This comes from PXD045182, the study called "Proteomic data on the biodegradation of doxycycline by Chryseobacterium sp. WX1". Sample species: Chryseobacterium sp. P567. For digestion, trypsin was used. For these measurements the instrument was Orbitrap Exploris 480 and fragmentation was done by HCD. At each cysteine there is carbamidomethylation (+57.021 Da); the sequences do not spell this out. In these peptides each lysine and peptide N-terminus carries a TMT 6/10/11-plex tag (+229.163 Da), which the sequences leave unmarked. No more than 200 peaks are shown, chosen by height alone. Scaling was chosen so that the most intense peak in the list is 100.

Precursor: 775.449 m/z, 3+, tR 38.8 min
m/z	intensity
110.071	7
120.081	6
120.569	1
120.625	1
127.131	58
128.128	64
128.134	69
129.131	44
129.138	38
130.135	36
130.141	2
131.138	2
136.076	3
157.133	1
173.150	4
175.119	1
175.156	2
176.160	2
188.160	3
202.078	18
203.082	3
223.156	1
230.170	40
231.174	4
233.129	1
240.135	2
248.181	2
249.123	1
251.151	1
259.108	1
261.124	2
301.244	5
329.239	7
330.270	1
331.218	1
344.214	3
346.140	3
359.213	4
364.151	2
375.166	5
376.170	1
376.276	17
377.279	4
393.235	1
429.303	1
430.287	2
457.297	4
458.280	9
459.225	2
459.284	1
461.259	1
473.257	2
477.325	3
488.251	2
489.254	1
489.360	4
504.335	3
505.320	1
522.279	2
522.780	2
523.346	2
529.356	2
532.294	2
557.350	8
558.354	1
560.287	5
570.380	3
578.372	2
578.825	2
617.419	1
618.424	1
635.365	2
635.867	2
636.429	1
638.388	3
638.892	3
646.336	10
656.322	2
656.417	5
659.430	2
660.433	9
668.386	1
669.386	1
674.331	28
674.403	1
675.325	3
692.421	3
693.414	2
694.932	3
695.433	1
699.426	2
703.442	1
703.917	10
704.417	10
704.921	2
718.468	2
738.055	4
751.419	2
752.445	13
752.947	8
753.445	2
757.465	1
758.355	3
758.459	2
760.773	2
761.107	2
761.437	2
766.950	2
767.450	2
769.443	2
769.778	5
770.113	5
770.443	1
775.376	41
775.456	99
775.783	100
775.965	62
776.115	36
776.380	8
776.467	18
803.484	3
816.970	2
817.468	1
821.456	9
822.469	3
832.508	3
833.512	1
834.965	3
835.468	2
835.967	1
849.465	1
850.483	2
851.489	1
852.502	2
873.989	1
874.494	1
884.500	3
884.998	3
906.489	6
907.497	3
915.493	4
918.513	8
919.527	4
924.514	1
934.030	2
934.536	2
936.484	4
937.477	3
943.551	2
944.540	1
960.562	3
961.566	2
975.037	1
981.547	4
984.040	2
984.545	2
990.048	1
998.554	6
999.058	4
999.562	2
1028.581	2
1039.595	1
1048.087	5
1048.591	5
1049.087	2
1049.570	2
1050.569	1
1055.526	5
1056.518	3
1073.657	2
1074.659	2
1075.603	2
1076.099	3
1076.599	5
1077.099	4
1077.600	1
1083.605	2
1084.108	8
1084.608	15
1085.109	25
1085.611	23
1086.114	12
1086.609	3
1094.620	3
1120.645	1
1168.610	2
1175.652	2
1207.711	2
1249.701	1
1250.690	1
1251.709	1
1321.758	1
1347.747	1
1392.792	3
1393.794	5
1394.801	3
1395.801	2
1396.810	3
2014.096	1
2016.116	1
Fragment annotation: 120.081 (Imm-F); 127.131 (reporter); 128.128 (reporter); 128.134 (reporter); 129.131 (reporter); 129.138 (reporter); 130.135 (reporter); 130.141 (reporter); 131.138 (reporter); 230.170 (intact tag); 231.174 (intact tag iso1); 301.244 (a1); 329.239 (b1); 376.276 (y1); 377.279 (y1 iso1); 430.287 (a2); 458.280 (b2); 459.284 (b2 iso1); 477.325 (y2); 529.356 (a3); 557.350 (b3); 558.354 (b3 iso1); 578.372 (y3); 638.388 (b7++); 638.892 (b7++ iso1); 656.417 (b4); 674.403 (y4-H2O); 692.421 (y4); 694.932 (b8++); 695.433 (b8++ iso1); 703.917 (y8++); 704.417 (y8++ iso1); 704.921 (y8++ iso2); 752.445 (b9++); 752.947 (b9++ iso1); 753.445 (b9++ iso2); 769.443 (precursor-H2O+++); 769.778 (precursor-NH3+++); 770.113 (precursor-NH3+++ iso1); 770.443 (precursor-NH3+++ iso2); 803.484 (b5); 816.970 (b10++); 817.468 (b10++ iso1); 821.456 (y5); 834.965 (y10++); 835.468 (y10++ iso1); 835.967 (y10++ iso2); 873.989 (b11++); 874.494 (b11++ iso1); 884.500 (y11++); 884.998 (y11++ iso1); 918.513 (b6); 924.514 (b12++); 934.030 (y12++); 934.536 (y12++ iso1); 936.484 (y6); 975.037 (b13++); 990.048 (y13-NH3++); 998.554 (y13++); 999.058 (y13++ iso1); 999.562 (y13++ iso2); 1049.570 (y7); 1050.569 (y7 iso1)
Proposed peptides: {"VEVVFDKIDENTTK": "confident"}
Modifications: only the fixed ones; Molecular formula: C96[13C]12H177N20[15N]3O32; Calculated mass: 2323.3244 Da; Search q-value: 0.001; From protein: Activator of HSP90 ATPase (EU348_09775, A0A411DM70); Location: 90-103; Order taken from the database: none
Likely interfering peptide: NIIESEIFK (2+), giving 457.297 (b2); 523.346 (y2); 570.380 (b3); 636.429 (y3); 699.426 (b4); 852.502 (y5); 915.493 (b6); 981.547 (y6); 1028.581 (b7); 1175.652 (b8); 1207.711 (y8)